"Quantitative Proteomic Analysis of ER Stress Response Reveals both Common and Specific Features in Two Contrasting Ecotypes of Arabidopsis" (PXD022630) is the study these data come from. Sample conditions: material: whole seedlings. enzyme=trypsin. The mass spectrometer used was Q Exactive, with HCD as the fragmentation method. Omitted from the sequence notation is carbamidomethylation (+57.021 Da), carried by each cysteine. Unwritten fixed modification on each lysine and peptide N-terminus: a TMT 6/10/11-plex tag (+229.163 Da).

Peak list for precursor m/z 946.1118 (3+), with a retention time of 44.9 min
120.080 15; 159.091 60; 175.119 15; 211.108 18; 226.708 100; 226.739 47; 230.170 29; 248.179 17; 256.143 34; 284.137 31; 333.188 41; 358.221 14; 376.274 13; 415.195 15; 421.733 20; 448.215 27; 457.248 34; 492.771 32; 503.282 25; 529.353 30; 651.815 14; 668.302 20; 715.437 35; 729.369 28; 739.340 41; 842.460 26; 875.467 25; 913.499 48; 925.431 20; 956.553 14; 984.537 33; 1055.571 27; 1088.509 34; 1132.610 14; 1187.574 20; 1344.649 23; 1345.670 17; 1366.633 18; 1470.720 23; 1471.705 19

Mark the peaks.
159.091 (immonium W), 175.119 (y1), 230.170 (intact tag), 333.188 (y3), 448.215 (y4), 529.353 (b3), 668.302 (y6), 715.437 (b4), 739.340 (y7), 875.467 (b5), 925.431 (y9), 1088.509 (y10), 1187.574 (y11), 1366.633 (b9), 1470.720 (y13), 1471.705 (y13 iso1)

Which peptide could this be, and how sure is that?
VSLWCTM[Oxidation]NEPWVYSVAGYDTGR
Match probability: 99%

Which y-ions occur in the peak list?
y1, y3, y4, y6, y7, y9, y10, y11 and y13.

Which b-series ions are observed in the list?
b3, b4, b5 and b9.